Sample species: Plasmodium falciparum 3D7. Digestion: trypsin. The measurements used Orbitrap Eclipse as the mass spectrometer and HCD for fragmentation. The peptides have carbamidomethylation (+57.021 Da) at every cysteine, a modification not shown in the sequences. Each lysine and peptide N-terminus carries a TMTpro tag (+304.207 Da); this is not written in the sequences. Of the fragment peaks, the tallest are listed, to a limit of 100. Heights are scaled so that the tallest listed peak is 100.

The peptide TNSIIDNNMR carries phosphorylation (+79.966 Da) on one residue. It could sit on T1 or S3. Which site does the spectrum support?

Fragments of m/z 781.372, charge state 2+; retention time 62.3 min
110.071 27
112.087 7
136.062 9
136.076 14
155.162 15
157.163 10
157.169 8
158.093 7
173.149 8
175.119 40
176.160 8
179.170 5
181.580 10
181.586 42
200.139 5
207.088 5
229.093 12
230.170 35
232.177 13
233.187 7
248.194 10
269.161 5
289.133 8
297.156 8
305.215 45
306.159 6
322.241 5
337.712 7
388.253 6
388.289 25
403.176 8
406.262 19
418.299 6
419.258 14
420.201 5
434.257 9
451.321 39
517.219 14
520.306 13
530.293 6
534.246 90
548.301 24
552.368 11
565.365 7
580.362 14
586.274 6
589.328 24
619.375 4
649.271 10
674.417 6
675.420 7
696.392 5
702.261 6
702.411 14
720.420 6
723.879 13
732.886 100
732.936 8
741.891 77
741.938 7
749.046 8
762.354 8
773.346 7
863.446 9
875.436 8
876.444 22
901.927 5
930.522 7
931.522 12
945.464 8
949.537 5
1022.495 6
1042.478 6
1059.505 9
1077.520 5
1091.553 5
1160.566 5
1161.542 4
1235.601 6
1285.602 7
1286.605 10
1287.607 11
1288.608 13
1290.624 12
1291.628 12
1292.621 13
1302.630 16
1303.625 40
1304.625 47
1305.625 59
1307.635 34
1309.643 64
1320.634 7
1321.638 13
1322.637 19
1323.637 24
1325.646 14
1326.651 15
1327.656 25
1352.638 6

Supporting ion data: b1 at 406.262 and b2 at 520.306. Fit: S3, not T1. The peptide is TNS(+79.97)IIDNNMR, with the modification on S3.

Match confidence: very high, 99%
Peak assignments:
112.09 → R-NH3 immonium
158.09 → y1-NH3
175.12 → y1
289.13 → y2-NH3
305.22 → tag ion
306.16 → y2
403.18 → y3-NH3
406.26 → b1
420.20 → y3
517.22 → y4-NH3
520.31 → b2
534.25 → y4
589.33 → b3-H3PO4
649.27 → y5
702.41 → b4-H3PO4
762.35 → y6
875.44 → y7
930.52 → b6-H3PO4